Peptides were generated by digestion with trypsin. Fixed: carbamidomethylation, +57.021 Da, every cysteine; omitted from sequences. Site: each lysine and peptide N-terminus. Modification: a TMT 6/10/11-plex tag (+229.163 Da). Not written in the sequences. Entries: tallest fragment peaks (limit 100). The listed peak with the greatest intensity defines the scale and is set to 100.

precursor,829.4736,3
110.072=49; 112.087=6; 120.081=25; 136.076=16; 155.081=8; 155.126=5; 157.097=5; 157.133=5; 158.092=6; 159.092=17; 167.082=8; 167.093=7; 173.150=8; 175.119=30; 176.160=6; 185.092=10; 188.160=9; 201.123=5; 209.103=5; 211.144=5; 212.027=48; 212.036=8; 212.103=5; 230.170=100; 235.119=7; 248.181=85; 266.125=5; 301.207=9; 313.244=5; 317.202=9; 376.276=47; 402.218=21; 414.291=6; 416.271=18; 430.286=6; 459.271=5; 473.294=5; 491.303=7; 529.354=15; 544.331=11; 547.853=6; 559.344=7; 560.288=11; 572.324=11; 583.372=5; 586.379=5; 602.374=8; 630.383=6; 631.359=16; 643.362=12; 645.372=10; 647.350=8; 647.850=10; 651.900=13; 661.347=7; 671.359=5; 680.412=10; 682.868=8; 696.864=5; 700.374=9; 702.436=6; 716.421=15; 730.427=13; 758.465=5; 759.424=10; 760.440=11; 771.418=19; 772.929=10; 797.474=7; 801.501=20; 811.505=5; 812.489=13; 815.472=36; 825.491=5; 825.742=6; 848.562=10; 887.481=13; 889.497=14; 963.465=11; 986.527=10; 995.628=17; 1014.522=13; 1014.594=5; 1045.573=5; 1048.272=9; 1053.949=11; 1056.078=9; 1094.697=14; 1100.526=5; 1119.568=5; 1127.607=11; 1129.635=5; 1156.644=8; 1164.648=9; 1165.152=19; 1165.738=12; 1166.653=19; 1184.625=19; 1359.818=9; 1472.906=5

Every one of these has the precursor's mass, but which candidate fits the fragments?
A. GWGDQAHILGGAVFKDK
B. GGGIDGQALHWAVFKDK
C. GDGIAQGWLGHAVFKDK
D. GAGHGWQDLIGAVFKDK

Result: C, GDGIAQGWLGHAVFKDK. Ion types: b and y; matched: 11 for A, 11 for B, 23 for C and 11 for D.

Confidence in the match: almost certain, 99%
Peaks accounted for:
* 230.170 = intact tag
* 110.072 = imm. H
* 376.276 = y1
* 120.081 = imm. F
* 402.218 = b2
* 1184.625 = b10
* 771.418 = b6
* 416.271 = y3-NH3++
* 159.092 = imm. W
* 995.628 = y4
* 1094.697 = y5
* 651.900 = y7++
* 1014.522 = b8
* 643.362 = b5
* 1165.738 = y6
* 544.331 = a4
* 572.324 = b4
* 1127.607 = b9
* 680.412 = y8++
* 848.562 = y3
* 986.527 = a8
* 1056.078 = b16++
* 1359.818 = y8
* 491.303 = y2
* 661.347 = b11++
* 547.853 = y5++
* 473.294 = y2-H2O
* 1014.594 = y14++
* 583.372 = y6++
* 696.864 = b12++
* 1472.906 = y9
* 266.125 = GHA internal